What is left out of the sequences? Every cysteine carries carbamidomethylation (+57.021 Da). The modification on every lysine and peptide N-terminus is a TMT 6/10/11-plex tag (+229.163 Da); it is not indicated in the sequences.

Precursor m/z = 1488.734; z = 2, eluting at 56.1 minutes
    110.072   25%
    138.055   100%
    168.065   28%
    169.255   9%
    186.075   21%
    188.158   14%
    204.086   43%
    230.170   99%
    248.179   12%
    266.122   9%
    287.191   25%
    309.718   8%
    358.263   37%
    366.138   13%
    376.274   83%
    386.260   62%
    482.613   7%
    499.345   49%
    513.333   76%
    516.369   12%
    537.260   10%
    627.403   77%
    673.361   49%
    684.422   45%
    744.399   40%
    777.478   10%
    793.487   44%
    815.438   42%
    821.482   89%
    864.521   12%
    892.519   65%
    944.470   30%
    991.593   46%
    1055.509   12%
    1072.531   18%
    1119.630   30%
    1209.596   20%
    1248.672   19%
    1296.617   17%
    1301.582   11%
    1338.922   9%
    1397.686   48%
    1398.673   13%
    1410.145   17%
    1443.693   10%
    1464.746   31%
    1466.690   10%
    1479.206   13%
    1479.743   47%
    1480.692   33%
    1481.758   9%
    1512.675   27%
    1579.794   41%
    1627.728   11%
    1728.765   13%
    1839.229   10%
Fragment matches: 376.274 (y1 +K), 513.333 (y2 +H), 673.361 (y3 +C), 744.399 (y4 +A), 815.438 (y5 +A), 944.470 (y6 +E), 1072.531 (y7 +Q), 1209.596 (y8 +H), 1296.617 (y9 +S), 1397.686 (y10 +T), 1627.728 (y12 +DD), 1728.765 (y13 +T), 287.191 (b1 +G), 386.260 (b2 +V), 499.345 (b3 +L), 627.403 (b4 +Q), 684.422 (b5 +G), 821.482 (b6 +H), 892.519 (b7 +A), 991.593 (b8 +V), 1119.630 (b9 +Q), 1248.672 (b10 +E), 1464.746 (b12 +TD), 1579.794 (b13 +D), 1055.509 (y7-NH3), 358.263 (a2), 793.487 (a6), 864.521 (a7), 1479.743 (precursor-H2O(2+)), 266.122 (int HQ), 110.072 (imm. H), 230.170 (cleaved tag)
Rank 1: GVLQGHAVQETDDTSHQEAACHK
Assignment confidence: 0.99
Calculated mass: 2975.4561 Da
Intensity explained: 74%
Bonds covered: 22 of 22
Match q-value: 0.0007
Protein: Alpha-1-antiproteinase (SERPINA1, P34955)
Position in protein: 25-47
Measured neutral mass: 2975.453 Da
Residues whose order the peaks leave open: none

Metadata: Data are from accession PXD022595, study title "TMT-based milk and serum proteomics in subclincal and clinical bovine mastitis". The sample was sourced from Bos taurus. Experimental condition: material: serum. The digestion used trypsin. MS instrument: Q Exactive.